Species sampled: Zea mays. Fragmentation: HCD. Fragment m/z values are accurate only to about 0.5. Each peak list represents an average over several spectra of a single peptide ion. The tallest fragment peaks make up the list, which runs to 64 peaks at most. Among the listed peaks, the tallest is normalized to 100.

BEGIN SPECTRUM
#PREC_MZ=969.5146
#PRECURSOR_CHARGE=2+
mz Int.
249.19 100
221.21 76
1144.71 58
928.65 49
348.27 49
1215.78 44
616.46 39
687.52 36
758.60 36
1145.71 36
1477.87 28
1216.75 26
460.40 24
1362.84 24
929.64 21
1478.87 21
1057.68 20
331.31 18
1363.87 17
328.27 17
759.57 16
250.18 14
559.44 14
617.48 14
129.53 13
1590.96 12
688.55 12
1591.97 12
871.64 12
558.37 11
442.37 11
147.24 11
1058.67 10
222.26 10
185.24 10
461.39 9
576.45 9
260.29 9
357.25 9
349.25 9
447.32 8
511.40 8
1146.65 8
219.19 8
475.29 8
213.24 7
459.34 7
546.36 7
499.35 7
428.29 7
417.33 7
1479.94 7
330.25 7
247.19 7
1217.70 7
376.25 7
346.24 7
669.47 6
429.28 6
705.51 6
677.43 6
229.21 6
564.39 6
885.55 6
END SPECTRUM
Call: TFVLDFASEGLAAGVEALK
Confidence: 0.99
Elemental formula: C89H140N20O28
Theoretical neutral mass: 1937.0146 Da
Residues the ladder does not order: T1-F2
Peak annotations: 249.19: b2, 221.21: a2, 1144.71: y12, 928.65: y10, 348.27: b3, 1215.78: y13, 616.46: y6, 687.52: y7, 758.60: y8, 1145.71: y12 isotope, 1477.87: y15, 1216.75: y13 isotope, 460.40: y4, 1362.84: y14, 929.64: y10 isotope, 1478.87: b15, 1057.68: y11, 331.31: y3, 1363.87: y14 isotope, 759.57: y8 isotope, 559.44: y5, 617.48: y6 isotope, 1590.96: y16, 688.55: y7 isotope, 1591.97: y16 isotope, 871.64: y9, 558.37: b5-H2O, 442.37: y4-H2O, 147.24: y1, 1058.67: y11 isotope, 461.39: b4, 576.45: b5, 260.29: y2, 1479.94: b15 isotope, 330.25: b3-H2O, 669.47: y7-H2O, 705.51: b6-H2O